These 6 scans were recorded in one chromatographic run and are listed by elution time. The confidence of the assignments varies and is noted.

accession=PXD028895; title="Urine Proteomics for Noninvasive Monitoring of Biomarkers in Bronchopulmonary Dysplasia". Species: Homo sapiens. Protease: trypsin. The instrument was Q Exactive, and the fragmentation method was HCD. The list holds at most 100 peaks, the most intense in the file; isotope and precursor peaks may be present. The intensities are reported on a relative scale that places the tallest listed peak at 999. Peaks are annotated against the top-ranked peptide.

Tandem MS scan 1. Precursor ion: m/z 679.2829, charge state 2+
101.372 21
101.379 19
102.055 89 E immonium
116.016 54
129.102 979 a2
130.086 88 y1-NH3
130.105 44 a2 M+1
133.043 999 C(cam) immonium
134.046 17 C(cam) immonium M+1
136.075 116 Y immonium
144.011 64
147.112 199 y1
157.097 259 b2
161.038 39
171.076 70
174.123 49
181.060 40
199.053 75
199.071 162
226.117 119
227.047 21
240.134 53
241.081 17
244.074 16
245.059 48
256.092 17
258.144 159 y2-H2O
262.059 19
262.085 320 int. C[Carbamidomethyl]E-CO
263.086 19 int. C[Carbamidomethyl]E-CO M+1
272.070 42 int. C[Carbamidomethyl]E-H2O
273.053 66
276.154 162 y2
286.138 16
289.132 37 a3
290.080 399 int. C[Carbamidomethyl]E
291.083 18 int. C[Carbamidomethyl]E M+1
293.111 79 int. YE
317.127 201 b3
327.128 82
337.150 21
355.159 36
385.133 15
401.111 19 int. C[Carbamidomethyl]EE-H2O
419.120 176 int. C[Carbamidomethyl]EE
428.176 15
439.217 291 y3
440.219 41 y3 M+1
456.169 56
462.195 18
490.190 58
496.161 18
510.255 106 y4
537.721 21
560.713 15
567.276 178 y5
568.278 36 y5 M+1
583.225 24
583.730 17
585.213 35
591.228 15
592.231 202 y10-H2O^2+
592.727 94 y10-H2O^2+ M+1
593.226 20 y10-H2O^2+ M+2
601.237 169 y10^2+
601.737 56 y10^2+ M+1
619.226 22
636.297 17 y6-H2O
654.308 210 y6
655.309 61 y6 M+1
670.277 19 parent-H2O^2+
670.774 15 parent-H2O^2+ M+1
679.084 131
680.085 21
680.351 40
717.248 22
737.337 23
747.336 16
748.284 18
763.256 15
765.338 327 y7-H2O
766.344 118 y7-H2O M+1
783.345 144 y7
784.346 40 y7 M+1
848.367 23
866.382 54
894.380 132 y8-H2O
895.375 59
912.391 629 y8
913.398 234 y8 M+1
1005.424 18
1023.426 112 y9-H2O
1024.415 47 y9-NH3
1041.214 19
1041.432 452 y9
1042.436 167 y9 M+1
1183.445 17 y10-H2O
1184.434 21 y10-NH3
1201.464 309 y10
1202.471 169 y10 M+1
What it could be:
* GVC[Carbamidomethyl]EET[Formyl]SGAYEK (highly likely, 90%)
Modified residues: carbamidomethylation on C3 and formylation on T6
Formula: C55H84N14O24S
Bonds covered: 10 of 11
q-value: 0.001
Protein match: Protein AMBP (AMBP, P02760)

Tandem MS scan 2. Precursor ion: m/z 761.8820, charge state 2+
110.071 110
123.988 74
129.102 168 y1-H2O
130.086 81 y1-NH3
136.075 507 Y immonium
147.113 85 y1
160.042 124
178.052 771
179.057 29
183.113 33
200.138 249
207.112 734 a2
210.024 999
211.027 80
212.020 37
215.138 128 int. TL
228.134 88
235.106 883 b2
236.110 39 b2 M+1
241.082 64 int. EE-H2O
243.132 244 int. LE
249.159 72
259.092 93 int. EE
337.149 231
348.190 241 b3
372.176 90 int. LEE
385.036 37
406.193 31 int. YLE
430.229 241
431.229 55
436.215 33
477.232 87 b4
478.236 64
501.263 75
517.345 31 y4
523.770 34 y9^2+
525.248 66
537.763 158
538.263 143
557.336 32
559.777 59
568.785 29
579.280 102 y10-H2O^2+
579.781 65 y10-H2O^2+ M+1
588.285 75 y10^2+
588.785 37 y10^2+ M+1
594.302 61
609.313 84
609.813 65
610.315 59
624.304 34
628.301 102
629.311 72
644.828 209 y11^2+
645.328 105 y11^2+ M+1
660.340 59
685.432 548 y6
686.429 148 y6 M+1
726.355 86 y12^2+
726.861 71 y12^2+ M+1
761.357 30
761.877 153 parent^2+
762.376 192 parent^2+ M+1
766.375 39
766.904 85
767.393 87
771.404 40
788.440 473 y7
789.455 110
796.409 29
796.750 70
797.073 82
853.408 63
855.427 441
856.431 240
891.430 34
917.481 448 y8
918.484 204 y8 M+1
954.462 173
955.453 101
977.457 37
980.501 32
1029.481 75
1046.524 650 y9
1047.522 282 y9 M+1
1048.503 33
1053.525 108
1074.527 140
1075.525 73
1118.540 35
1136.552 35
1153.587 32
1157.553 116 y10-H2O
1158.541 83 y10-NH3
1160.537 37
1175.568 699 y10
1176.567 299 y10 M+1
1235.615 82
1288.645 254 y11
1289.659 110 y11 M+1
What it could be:
* AYLEEECPATLRK (almost certain, 99%)
Modified residues: none
Formula: C66H107N17O22S
Bonds covered: 9 of 12
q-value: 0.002
Protein match: Zinc-alpha-2-glycoprotein (AZGP1, P25311)

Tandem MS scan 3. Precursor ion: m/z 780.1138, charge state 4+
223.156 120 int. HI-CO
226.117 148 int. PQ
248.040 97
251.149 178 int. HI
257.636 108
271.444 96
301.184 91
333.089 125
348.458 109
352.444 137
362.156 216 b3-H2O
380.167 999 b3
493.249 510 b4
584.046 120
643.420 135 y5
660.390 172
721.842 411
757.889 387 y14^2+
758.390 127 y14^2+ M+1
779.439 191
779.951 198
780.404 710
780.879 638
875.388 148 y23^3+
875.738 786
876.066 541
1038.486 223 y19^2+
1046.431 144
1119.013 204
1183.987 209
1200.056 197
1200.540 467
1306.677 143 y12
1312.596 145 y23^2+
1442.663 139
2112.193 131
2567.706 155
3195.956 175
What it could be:
* NQHIPQYC[Carbamidomethyl]GSC[Carbamidomethyl]WAHASTSAMADRINIK picked at isotope +1 (highly likely, 90%)
Modified residues: carbamidomethylation on C8 and carbamidomethylation on C11
Formula: C131H202N42O41S3
Bonds covered: 6 of 26
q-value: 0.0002
Protein match: Cathepsin Z (CTSZ, Q9UBR2)

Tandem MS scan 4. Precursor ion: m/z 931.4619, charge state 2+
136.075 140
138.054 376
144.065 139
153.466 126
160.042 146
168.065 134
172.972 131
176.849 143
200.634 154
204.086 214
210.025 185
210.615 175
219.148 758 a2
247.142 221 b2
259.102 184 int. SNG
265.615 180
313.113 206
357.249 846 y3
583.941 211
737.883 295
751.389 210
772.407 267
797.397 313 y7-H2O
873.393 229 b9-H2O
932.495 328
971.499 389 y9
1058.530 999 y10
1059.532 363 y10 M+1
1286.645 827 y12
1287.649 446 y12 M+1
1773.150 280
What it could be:
* VFSNGADLSGVT[Formyl]EEAPLK (less likely, 35%)

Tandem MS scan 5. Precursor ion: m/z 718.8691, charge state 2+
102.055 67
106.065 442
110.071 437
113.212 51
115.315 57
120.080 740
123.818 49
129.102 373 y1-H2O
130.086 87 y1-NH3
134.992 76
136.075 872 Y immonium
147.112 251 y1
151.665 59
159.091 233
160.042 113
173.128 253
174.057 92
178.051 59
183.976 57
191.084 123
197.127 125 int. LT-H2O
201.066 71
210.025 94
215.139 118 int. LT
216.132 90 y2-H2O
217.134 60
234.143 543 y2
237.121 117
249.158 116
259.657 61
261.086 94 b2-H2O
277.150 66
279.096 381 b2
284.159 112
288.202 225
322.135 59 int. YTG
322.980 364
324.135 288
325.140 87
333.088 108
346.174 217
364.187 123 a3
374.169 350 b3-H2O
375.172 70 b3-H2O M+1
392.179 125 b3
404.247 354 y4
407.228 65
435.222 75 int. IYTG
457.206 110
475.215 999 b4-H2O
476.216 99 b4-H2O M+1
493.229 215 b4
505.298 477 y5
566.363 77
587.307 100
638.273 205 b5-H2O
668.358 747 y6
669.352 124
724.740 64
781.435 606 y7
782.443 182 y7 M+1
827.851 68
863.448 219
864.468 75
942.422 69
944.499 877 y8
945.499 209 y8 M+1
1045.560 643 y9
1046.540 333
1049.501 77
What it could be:
* [Formyl]-YSLTYIYTGLSK (highly likely, 85%)
* YS[Formyl]LTYIYTGLSK (less likely, 5%)
Modified residues: formylation on the N-terminus
Formula: C68H101N13O21
Bonds covered: 9 of 11
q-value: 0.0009
Protein match: Zinc-alpha-2-glycoprotein (AZGP1, P25311)

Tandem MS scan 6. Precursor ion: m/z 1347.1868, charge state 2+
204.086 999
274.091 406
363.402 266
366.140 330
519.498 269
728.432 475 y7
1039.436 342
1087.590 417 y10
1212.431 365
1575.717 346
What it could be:
* DYIEFNKEIPAWVPFDPAAQITK picked at isotope +1 (about even, 60%)